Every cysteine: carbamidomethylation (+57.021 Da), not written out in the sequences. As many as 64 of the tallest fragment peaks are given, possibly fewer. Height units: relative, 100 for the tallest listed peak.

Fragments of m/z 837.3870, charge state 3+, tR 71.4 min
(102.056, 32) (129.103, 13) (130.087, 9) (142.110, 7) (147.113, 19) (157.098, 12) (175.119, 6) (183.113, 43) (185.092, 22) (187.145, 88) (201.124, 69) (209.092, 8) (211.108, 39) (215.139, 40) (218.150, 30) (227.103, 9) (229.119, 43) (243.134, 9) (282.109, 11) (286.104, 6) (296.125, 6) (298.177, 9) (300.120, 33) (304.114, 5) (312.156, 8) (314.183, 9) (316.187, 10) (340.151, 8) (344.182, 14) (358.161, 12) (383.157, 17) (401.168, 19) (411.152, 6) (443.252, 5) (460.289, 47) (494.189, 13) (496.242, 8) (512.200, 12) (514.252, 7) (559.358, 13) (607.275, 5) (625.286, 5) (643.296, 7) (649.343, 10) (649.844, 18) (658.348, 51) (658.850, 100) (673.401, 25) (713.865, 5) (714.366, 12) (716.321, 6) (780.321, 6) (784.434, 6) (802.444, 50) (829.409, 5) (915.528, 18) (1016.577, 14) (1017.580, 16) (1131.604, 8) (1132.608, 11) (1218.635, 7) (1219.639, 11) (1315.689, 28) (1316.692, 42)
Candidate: DPTK(+114.04)FQHQGFGM(+15.99)LLM(+15.99)EEAER (tentative) / DLEAPMDETHKESDLEPPEEAK (doubtful)
Identified fragments (first sequence): [(175.119, "y1"), (780.321, "y6"), (716.321, "y6-64"), (829.409, "y7-64"), (296.125, "b3-18"), (185.092, "a2"), (102.056, "E immonium")]

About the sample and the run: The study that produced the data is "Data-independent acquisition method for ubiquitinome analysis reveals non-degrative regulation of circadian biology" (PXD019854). The origin of the sample is Homo sapiens. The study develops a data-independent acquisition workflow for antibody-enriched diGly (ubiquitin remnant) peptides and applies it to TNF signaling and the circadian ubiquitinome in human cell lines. Sample details: strain: U2OS; material: cells; treatment: MG132 (proteasome inhibitor); dose: 10 µM; time: 4 h; medium: DMEM with 10% fetal bovine serum; extract: diGly (K-ε-GG) antibody enrichment; fraction: pool P1. Proteolytic enzyme: trypsin. MS instrument: Q Exactive | fragmentation: HCD.